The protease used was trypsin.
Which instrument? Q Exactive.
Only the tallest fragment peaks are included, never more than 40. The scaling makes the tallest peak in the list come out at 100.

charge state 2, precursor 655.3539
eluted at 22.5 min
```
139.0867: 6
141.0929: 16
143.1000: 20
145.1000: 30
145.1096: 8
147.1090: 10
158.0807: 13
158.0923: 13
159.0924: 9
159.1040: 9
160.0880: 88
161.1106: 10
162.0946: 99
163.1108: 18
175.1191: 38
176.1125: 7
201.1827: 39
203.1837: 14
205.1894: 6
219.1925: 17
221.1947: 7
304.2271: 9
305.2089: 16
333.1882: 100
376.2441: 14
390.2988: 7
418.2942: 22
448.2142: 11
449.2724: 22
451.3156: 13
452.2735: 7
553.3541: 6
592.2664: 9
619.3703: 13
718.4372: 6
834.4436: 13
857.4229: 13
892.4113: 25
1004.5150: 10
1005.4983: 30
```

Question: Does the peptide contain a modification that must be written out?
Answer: Yes, an iTRAQ 8-plex tag on the N-terminus and deamidation on N7.

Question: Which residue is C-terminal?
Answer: Arginine, i.e. R.

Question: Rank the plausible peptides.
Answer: (itraq8)-ISNVGSN(deam)SAR
P(correct): 0.99
Other candidates: none found

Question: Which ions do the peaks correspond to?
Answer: 333.1882 y(3), 175.1191 y(1), 892.4113 y(9), 418.2942 b(1), 619.3703 b(3), 158.0923 y(1)-NH3, 448.2142 y(4), 592.2664 y(6), 390.2988 a(1), 718.4372 b(4)